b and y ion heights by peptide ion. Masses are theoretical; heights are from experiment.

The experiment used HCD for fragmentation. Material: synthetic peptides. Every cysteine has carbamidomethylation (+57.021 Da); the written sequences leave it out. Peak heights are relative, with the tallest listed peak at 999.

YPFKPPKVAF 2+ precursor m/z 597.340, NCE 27
(166.0863 400) = y1
(237.1234 240) = y2
(261.1234 240) = b2
(336.1918 30) = y3
(408.1918 110) = b3
(429.7473 90) = b7++
(467.2815 40) = y8++
(479.2815 350) = b8++
(514.8000 480) = b9++
(515.8079 799) = y9++
(536.2867 290) = b4
(561.3395 30) = y5
(658.3923 999) = y6
(786.4872 170) = y7
(858.4872 70) = b7
(933.5557 290) = y8
(957.5557 150) = b8
(1030.6084 90) = y9

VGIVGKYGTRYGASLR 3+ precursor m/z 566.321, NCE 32
(157.0972 50) = b2
(175.1190 70) = y1
(270.1812 180) = b3
(369.2496 20) = b4
(490.7672 70) = y9++
(503.2936 10) = y5
(572.2989 230) = y10++
(626.3458 10) = b12++
(636.3464 120) = y11++
(664.8571 999) = y12++
(666.3569 20) = y6
(705.3804 20) = b14++
(714.3913 719) = y13++
(770.9333 80) = y14++
(799.4441 240) = y15++

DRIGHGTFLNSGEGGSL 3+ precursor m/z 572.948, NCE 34
(110.0706 120) = H immonium
(132.1019 999) = y1
(219.1339 450) = y2
(272.1353 50) = b2
(276.1554 60) = y3
(290.1535 50) = b5++
(318.6642 80) = b6++
(369.1881 290) = b7++
(385.2194 130) = b3
(442.2408 150) = b4
(442.7223 270) = b8++
(499.2643 180) = b9++
(556.2858 410) = b10++
(579.2997 190) = b5
(599.8018 160) = b11++
(628.3126 230) = b12++
(692.8339 150) = b13++
(721.3445 130) = b14++
(737.3689 100) = b7
(749.8553 110) = b15++
(884.4373 130) = b8
(997.5214 140) = b9
(1111.5643 80) = b10

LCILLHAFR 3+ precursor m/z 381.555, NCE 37
(175.1190 699) = y1
(265.6453 779) = y4++
(274.1220 769) = b2
(322.1874 609) = y2
(378.7294 50) = y6++
(387.2061 190) = b3
(393.2245 859) = y3
(435.2714 120) = y7++
(530.2834 999) = y4
(643.3674 739) = y5
(756.4515 819) = y6
(869.5356 60) = y7

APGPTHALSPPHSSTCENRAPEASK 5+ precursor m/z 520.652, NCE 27
(147.1128 158) = y1
(169.0972 526) = b2
(226.1186 53) = b3
(234.1448 53) = y2
(281.1426 263) = b6++
(305.1819 184) = y3
(316.6612 79) = b7++
(373.2032 79) = b8++
(388.5367 105) = b12+++
(417.5474 105) = b13+++
(436.7329 342) = y8++
(513.7720 53) = b11++
(531.2773 53) = y5
(557.5899 105) = y15+++
(561.2780 105) = b6
(581.2695 79) = y10++
(589.9408 999) = y16+++
(618.9515 579) = y17+++
(631.7933 105) = y11++
(632.3151 79) = b7
(656.6462 237) = y18+++
(675.3093 342) = y12++
(680.3252 500) = y19+++
(718.8254 894) = y13++
(726.0115 158) = y20+++
(759.6941 79) = y21+++
(765.6906 184) = b22+++
(787.3548 210) = y14++
(789.3696 184) = b23+++
(835.8812 263) = y15++
(884.4076 158) = y16++
(927.9236 79) = y17++

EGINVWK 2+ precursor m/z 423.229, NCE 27
(147.1128 460) = y1
(187.0713 50) = b2
(273.6554 20) = y4++
(330.1974 50) = y5++
(333.1921 999) = y2
(432.2605 370) = y3
(513.2667 20) = b5
(546.3035 719) = y4
(659.3875 100) = y5
(716.4090 110) = y6

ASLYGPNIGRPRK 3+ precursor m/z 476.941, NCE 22
(159.0764 70) = b2
(272.1605 50) = b3
(435.2238 20) = b4
(469.2881 120) = y8++
(497.7989 669) = y9++
(515.2775 30) = b10++
(579.3306 999) = y10++
(635.8726 340) = y11++
(679.3886 80) = y12++

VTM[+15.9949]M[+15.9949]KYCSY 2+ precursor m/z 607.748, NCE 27
(182.0812 310) = y1
(201.1234 310) = b2
(269.1132 549) = y2
(348.1588 50) = b3
(429.1439 180) = y3
(473.6952 120) = b7++
(495.1942 70) = b4
(507.6901 549) = y7++
(517.2112 200) = b8++
(558.2139 999) = y8++
(592.2072 70) = y4
(623.2891 60) = b5
(720.3021 180) = y5
(786.3525 140) = b6
(867.3375 380) = y6
(946.3831 240) = b7
(1014.3729 559) = y7
(1033.4152 100) = b8
(1115.4207 220) = y8

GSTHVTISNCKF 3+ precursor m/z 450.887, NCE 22
(145.0608 30) = b2
(166.0863 210) = y1
(284.6310 40) = y4++
(292.1454 110) = b6++
(294.1812 60) = y2
(328.1471 240) = y5++
(348.6874 60) = b7++
(384.6891 50) = y6++
(392.2034 60) = b8++
(454.2119 170) = y3
(482.2358 60) = b5
(568.2548 370) = y4
(583.2834 559) = b6
(603.8004 130) = y10++
(647.3165 30) = y11++
(655.2868 999) = y5
(696.3675 150) = b7
(768.3709 110) = y6
(783.3995 40) = b8

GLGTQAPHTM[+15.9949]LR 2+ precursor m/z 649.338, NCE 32
(171.1128 140) = b2
(175.1190 290) = y1
(228.1343 100) = b3
(288.2030 50) = y2
(329.1819 100) = b4
(385.7025 170) = y6++
(421.2211 60) = y7++
(435.2384 40) = y3
(485.2504 30) = y8++
(528.2776 60) = b6
(535.7742 80) = y9++
(536.2861 100) = y4
(564.2849 160) = y10++
(673.3450 80) = y5
(770.3978 999) = y6
(841.4349 390) = y7
(969.4935 200) = y8
(1070.5411 30) = y9
(1127.5626 80) = y10

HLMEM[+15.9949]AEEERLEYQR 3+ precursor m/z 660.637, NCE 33
(175.1190 238) = y1
(251.1503 999) = b2
(382.1907 95) = b3
(432.7379 143) = y6++
(466.2408 190) = y3
(497.2592 380) = y7++
(511.2333 48) = b4
(561.7805 166) = y8++
(595.2834 71) = y4
(626.3018 48) = y9++
(661.8204 119) = y10++
(708.3675 119) = y5
(729.3058 48) = b6
(735.3381 119) = y11++
(799.8594 143) = y12++
(858.3484 48) = b7
(864.4686 48) = y6
(865.3796 904) = y13++
(921.9217 380) = y14++

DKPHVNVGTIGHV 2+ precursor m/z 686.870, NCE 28
(244.1292 60) = b2
(255.1452 140) = y2
(312.1666 160) = y3
(341.1819 10) = b3
(425.2507 30) = y4
(478.2408 50) = b4
(516.7829 100) = y10++
(526.2984 10) = y5
(559.8013 10) = b11++
(565.3093 999) = y11++
(577.3093 80) = b5
(583.3198 80) = y6
(628.3307 220) = b12++
(629.3568 170) = y12++
(682.3882 50) = y7
(691.3522 20) = b6
(790.4206 40) = b7
(796.4312 160) = y8
(847.4421 20) = b8
(895.4996 130) = y9
(948.4897 20) = b9
(1032.5585 60) = y10
(1061.5739 60) = b10
(1118.5953 110) = b11
(1129.6113 130) = y11

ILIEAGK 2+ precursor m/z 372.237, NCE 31
(147.1128 789) = y1
(204.1343 500) = y2
(227.1754 490) = b2
(275.1714 999) = y3
(404.2140 519) = y4
(517.2980 969) = y5
(630.3821 539) = y6

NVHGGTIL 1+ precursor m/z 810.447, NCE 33
(351.1775 789) = b3
(408.1990 270) = b4
(465.2205 210) = b5
(566.2681 430) = b6
(597.3355 999) = y6
(679.3522 260) = b7